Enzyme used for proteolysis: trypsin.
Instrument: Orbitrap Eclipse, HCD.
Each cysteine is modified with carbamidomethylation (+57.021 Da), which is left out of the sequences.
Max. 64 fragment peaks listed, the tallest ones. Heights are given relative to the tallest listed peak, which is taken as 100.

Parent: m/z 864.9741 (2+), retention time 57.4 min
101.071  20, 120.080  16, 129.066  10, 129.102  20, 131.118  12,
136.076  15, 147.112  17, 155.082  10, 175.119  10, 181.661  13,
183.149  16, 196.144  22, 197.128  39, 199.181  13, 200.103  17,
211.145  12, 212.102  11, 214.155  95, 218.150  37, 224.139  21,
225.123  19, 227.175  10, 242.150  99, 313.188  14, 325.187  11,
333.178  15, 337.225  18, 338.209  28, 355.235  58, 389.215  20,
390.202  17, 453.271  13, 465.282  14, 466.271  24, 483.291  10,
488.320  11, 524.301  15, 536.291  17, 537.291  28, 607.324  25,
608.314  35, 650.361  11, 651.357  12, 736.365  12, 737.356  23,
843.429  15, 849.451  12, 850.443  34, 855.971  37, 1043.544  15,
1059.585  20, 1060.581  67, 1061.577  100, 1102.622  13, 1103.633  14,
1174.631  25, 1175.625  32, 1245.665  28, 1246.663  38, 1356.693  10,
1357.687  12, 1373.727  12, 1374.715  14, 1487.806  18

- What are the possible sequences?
  QLLQSNPVLEAFGNAK
Match probability: 0.90

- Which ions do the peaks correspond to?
  a1	101.071
imm. F	120.080
y1-H2O	129.102
y1	147.112
internal PV	197.128
internal LL-CO	199.181
internal NP	212.102
a2	214.155
y2	218.150
b2-H2O	224.139
b2-NH3	225.123
internal LL	227.175
b2	242.150
b3-H2O	337.225
b3-NH3	338.209
b3	355.235
y4	389.215
b4-H2O	465.282
b4-NH3	466.271
b4	483.291
y5	536.291
y6	607.324
y7	736.365
y8	849.451
p-H2O++	855.971
b11-H2O	1175.625
y12	1246.663
y13-H2O	1356.693
y13-NH3	1357.687
y13	1374.715
y14	1487.806

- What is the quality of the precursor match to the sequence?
  Error +7.5 ppm vs. calculated m/z 864.9676.

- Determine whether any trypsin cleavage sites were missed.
  It has none.